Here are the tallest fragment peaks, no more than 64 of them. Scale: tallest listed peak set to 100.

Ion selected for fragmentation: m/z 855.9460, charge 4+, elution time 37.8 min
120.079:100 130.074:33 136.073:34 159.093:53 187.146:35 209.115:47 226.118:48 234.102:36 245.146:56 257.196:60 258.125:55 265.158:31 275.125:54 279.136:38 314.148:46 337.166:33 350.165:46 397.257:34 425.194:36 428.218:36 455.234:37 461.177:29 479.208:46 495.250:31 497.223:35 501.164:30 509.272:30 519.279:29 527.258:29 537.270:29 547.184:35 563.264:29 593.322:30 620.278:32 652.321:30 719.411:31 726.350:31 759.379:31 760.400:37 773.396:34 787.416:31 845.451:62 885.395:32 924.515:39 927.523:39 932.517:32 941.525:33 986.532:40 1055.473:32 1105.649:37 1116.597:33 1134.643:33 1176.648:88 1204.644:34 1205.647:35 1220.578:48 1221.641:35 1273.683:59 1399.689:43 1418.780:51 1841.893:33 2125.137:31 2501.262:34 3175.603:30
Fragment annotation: 760.400: y5; 136.073: immonium Y; 495.250: b7-NH3++
Peptide call: RERHRDRDRDRDRERDREREYRHR, possible
Precursor neutral mass: 3419.755 Da

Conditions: Organism: Homo sapiens. Experimental condition: run type: fraction series; strain: IHW09043; material: HLA-homozygous B lymphoblastoid cells; medium: RPMI with 15% fetal bovine serum and sodium pyruvate; extract: HLA-DQ-bound peptides (SPVL3 antibody affinity eluate); fraction: RP-HPLC fraction 25. Protease: none. Recorded on TripleTOF 5600.